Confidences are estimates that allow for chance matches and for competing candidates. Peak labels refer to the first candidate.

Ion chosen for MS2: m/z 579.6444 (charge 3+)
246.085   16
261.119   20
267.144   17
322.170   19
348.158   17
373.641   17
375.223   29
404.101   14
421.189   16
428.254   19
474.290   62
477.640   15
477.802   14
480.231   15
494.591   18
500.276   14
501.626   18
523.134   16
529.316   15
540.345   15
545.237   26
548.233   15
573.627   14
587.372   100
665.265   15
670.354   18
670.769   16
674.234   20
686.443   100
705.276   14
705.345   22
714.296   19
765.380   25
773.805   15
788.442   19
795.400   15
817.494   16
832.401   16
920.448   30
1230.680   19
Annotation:
375.223: y3 +DIK
474.290: y4 +V
587.372: y5 +I
686.443: y6 +V
817.494: y7 +M
1230.680: y11
705.345: b7
920.448: b9 +TN
545.237: int(PTTNM)
Candidate: YSGAKPTTNMVIVDIK
Est. probability: 0.90
Chemical formula: C77H129N19O24S
Explained intensity: 44%
Bonds covered: 7 of 15
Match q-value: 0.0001

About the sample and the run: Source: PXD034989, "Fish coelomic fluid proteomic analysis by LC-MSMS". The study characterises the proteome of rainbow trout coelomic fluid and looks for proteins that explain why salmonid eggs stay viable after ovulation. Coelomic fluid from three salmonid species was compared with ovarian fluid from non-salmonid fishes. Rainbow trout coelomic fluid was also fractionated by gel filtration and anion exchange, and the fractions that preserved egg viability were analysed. Digestion was done with trypsin. MS instrument: timsTOF Pro.